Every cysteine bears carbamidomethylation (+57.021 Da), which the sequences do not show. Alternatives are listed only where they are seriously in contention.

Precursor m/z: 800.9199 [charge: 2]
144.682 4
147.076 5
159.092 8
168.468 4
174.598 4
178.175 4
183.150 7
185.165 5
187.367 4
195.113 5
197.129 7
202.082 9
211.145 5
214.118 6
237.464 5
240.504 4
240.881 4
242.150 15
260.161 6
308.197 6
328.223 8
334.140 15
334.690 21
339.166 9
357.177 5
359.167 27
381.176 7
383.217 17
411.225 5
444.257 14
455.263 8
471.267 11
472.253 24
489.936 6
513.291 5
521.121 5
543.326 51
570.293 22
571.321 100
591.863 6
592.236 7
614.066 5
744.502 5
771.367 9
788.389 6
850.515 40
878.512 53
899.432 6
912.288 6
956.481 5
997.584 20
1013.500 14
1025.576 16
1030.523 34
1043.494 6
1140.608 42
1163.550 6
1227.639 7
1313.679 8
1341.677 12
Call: SDRIVPPIFDSNQL - 0.99
Mods: none
Elemental formula: C71H113N19O23
Theoretical neutral mass: 1599.8257 Da
Cleavages seen: 9 of 13
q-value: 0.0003
Protein match: Cytochrome P450 (cyp-25a2, Q27476)
Location: 108-121
Species: Caenorhabditis elegans
Measured neutral mass: 1599.825 Da
Order not fixed by the main ion series: S1-R3, Q13-L14
Peak assignments:
  260.161 y2
  1030.523 y9
  359.167 b3
  472.253 b4
  571.321 b5
  383.217 b7++
  878.512 b8
  1025.576 b9
  513.291 b9++
  1140.608 b10
  1227.639 b11
  1341.677 b12
  242.150 y2-H2O
  357.177 y3-NH3
  1013.500 y9-NH3
  444.257 a4
  543.326 a5
  850.515 a8
  997.584 a9
  1313.679 a12
  183.150 internal PI-CO
  195.113 internal PP
  197.129 internal VP
  202.082 internal SN
  211.145 internal PI
  308.197 internal PPI
  455.263 internal PPIF
  570.293 internal PPIFD

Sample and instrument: This one is from Caenorhabditis elegans. The sample: strain: syp-4::ha(ie29); gfp::cosa-1(meIs8); genotype: HA-tagged SYP-4, GFP-tagged COSA-1; material: meiotic nuclei from germline; time: young adult (48 hours after L1); medium: peptone-enriched nematode growth medium with E. coli OP50; treatment: bait: anti-HA antibody (SYP-4::HA); extract: anti-HA immunoprecipitation, in-gel digestion. Cleaved with chymotrypsin.